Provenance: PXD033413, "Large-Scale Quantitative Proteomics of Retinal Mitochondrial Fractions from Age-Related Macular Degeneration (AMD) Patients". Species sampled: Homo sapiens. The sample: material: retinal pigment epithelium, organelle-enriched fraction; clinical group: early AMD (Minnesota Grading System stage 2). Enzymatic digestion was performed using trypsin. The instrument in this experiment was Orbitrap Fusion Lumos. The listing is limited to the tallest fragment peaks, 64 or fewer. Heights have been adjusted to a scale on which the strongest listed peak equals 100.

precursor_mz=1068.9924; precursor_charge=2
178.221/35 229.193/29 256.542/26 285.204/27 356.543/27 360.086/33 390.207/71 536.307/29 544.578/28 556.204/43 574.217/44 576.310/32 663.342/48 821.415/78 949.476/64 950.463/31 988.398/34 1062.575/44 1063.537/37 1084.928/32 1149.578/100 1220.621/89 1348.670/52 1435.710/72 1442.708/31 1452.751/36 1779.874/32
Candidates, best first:
#1 C[+39.9949]SELTQSQASLQSASSVGSAR | 0.70
Neutral mass: 2135.970 Da
What each peak is: {"y(4)": 390.207, "y(6)": 576.310, "y(7)": 663.342, "y(9)": 821.415, "y(10)": 949.476, "y(11)": 1062.575, "y(12)": 1149.578, "y(13)": 1220.621, "y(14)": 1348.670, "y(15)": 1435.710, "b(3)": 360.086, "b(5)": 574.217, "b(9)": 988.398, "b(5)-18": 556.204}